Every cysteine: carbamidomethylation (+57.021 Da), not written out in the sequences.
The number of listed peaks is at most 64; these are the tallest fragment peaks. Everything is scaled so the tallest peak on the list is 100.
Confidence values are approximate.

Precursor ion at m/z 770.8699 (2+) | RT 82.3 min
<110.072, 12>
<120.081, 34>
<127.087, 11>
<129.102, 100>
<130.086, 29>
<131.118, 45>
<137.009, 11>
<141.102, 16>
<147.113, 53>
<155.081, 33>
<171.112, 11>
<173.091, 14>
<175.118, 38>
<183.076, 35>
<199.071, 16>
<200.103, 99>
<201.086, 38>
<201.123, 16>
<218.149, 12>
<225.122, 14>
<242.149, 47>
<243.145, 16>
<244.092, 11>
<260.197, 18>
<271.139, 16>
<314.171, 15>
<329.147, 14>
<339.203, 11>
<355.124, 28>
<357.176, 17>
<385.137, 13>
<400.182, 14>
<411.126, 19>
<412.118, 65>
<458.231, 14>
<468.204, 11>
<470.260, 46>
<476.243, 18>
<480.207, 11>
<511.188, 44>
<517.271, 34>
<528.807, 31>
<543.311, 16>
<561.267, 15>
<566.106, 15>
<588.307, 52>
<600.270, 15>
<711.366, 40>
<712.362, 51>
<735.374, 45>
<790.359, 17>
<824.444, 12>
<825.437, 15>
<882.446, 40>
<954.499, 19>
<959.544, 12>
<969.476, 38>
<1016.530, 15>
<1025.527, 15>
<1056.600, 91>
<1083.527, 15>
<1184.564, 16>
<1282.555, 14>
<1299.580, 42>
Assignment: LQDTNSFFAGNQAK
Conf.: almost certain
Other possibilities: none
PTMs: none | Elemental formula: C67H101N19O23 | Error: -4.2 ppm | Backbone bonds with an ion: 10 of 13 | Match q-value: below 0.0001 | Observed mass: 1539.725 Da | Residues whose order the peaks leave open: L1-Q2, G10-Q12
Ion assignments:
mz,ion
120.081,F immonium
129.102,y1-H2O
130.086,y1-NH3
147.113,y1
201.123,y2-NH3
218.149,y2
225.122,b2-NH3
242.149,b2
357.176,b3
517.271,y5
588.307,y6
735.374,y7
882.446,y8
969.476,y9
1083.527,y10
1184.564,y11
1282.555,y12-NH3
1299.580,y12

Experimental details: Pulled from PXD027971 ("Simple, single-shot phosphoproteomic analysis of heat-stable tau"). Species in the dataset: Macaca mulatta and Rattus norvegicus. For digestion, trypsin was used. Instrument | Q Exactive.